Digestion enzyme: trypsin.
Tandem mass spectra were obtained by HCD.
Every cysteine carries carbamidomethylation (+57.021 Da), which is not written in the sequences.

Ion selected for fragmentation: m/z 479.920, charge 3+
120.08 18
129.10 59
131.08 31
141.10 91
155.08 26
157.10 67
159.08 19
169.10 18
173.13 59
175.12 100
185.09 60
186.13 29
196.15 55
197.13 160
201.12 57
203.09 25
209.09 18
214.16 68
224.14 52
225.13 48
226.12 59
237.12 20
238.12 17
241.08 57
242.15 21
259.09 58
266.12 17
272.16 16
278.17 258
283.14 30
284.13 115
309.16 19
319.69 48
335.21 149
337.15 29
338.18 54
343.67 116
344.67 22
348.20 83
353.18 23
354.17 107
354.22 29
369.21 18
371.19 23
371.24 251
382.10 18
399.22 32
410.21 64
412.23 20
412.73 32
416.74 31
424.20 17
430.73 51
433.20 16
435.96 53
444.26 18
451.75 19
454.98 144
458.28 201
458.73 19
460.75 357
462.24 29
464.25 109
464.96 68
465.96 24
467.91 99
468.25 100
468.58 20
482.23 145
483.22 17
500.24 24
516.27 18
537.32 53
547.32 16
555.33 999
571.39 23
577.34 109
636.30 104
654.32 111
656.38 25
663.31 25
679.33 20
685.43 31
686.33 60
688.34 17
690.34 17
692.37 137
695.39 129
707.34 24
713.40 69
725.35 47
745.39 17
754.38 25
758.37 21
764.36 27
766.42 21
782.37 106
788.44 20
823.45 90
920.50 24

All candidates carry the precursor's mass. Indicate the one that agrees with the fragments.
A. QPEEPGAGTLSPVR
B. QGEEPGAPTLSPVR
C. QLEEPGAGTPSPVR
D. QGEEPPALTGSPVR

Candidate C: QLEEPGAGTPSPVR.

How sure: firm, 99%
Peaks accounted for: {"555.33": "y5", "460.75": "y10-H2O^2", "278.17": "y5^2", "371.24": "y3", "458.28": "y4", "197.13": "internal PV", "482.23": "b4-H2O", "695.39": "y7-H2O", "284.13": "internal EPG", "654.32": "b6", "354.17": "b3-NH3", "782.37": "b8", "636.30": "b6-H2O", "175.12": "y1", "823.45": "y9-H2O", "348.20": "y7-H2O^2", "713.40": "y7", "214.16": "a2", "157.10": "internal PS-CO", "185.09": "internal PS", "226.12": "internal PGA", "259.09": "internal EE", "241.08": "internal EE-H2O", "537.32": "y5-H2O", "224.14": "b2-H2O", "319.69": "y6-H2O^2", "225.13": "b2-NH3", "725.35": "b7", "131.08": "internal GT-CO", "283.14": "internal PGAG", "354.22": "y3-NH3", "186.13": "y3^2", "764.36": "b8-H2O", "155.08": "internal PG", "656.38": "y6", "754.38": "a8", "920.50": "y10-H2O", "500.24": "b4", "707.34": "b7-H2O", "353.18": "b3-H2O", "371.19": "b3", "242.15": "b2", "766.42": "y8-H2O", "412.23": "y9-H2O^2", "159.08": "internal GT", "266.12": "internal EPG-H2O"}